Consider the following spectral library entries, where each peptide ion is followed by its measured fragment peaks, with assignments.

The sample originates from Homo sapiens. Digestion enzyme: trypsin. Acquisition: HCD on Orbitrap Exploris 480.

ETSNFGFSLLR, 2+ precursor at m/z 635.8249
120.081|4 [imm. F]
120.089|3
125.186|3
129.102|3
130.086|3
130.332|3
141.164|3
141.362|4
158.092|3 [y1-NH3]
163.937|3
175.119|4 [y1]
190.091|3
200.140|5
203.103|5 [a2]
213.087|4 [b2-H2O]
216.098|5
227.290|12
227.298|100
302.564|3
369.141|4
415.747|3
454.686|3
488.319|8 [y4]
529.016|3
548.931|3
561.231|4 [b5-H2O]
573.228|3
604.285|3
622.316|3
624.728|3
676.801|4
692.408|26 [y6]
720.788|3
775.877|5
831.897|6
839.477|9 [y7]
931.947|3
1040.553|6 [y9]
1078.562|3
1128.676|4
Confidence: confident

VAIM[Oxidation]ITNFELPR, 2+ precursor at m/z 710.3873
120.081|49 [imm. F]
133.065|10
143.118|10 [a2]
171.113|13 [b2]
175.119|5 [y1]
180.102|16
185.165|6
197.128|6
201.124|5
227.296|100
233.132|12 [IM[Oxidation]-CO internal]
244.166|13
258.145|7
261.127|24 [IM[Oxidation] internal]
267.149|18
272.172|31 [y2]
284.197|18 [b3]
332.164|13 [AIM[Oxidation] internal]
385.256|11 [y3]
431.232|17 [b4]
472.728|7
514.298|9 [y4]
568.790|7 [y9++]
569.293|8 [y9++ iso1]
593.334|8 [y10-CH4SO++]
625.334|6 [y10++]
625.835|7 [y10++ iso1]
661.364|9 [y5]
678.388|8 [parent-CH4SO++]
678.888|16
775.408|24 [y6]
876.456|60 [y7]
937.472|8
944.450|5
945.453|5
989.540|50 [y8]
1072.576|13 [y9-CH4SO]
1136.578|18 [y9]
1137.578|19 [y9 iso1]
1157.223|5
Confidence: confident

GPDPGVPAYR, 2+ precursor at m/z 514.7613
120.081|6
127.087|14 [a2]
129.102|5
136.076|8 [imm. Y]
155.081|20 [b2]
170.737|5
192.402|4
198.124|7
213.087|9 [PD internal]
227.290|18
227.298|100
238.119|4
252.098|7 [b3-H2O]
254.150|8 [PGV internal]
270.108|41 [b3]
270.145|4
285.272|5
323.038|5
337.731|4
340.979|5
343.844|5
371.198|7
380.211|22 [y7++]
486.243|5
495.254|5 [a6]
496.850|5
506.272|47 [y4]
523.252|9 [b6]
523.898|4
556.271|5
573.300|6
644.336|5
662.363|13 [y6]
722.175|5
741.389|5
759.415|76 [y7]
828.421|5
840.496|6
874.442|13 [y8]
1081.014|4
Confidence: confident